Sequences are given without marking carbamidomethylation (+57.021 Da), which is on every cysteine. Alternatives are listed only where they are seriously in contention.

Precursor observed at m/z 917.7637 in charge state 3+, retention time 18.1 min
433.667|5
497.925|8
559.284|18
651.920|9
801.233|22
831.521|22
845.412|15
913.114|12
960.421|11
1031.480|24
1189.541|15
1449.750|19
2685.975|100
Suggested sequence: LSSENKDASQSTVSQSAADASQPEASR (tentative, 60%)
Precursor neutral mass: 2750.269 Da
Labelled peaks: y5 = 559.284 | b8 = 845.412 | y9 = 960.421 | y10 = 1031.480 | y12 = 1189.541

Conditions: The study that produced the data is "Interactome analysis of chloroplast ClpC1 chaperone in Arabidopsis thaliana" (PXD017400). Species: Arabidopsis thaliana. Conditions of this sample: material: rosette leaf, StrepTactin affinity eluate. The protease here was trypsin. Spectra were acquired on Q Exactive.